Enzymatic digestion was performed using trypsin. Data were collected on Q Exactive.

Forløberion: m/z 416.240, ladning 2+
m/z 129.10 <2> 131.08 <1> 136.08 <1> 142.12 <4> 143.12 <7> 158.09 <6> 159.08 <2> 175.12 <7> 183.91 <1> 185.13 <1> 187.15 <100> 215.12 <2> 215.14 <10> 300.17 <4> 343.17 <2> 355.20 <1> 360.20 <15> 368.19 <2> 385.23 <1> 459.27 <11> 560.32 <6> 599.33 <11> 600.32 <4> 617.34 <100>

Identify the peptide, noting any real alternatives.
TIGTVGAGR
Estimated probability: 0.99
Other contenders: none in contention

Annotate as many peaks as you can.
617.34 y7
187.15 a2
360.20 y4
599.33 y7-H2O
459.27 y5
215.14 b2
175.12 y1
560.32 y6
158.09 y1-NH3
300.17 y7-H2O^2
343.17 y4-NH3
215.12 y2-NH3
159.08 GT internal
355.20 b4-H2O
131.08 GT-CO internal

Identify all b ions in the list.
b2.

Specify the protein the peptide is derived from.
Formate dehydrogenase, chloroplastic/mitochondrial (FDH1, Q9S7E4), residues 199 to 207 (other genes whose proteins hold it: 2).

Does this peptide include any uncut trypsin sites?
There are none.

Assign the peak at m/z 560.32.
m/z 560.32: y6, the last 6 residues (TVGAGR), charge 1+.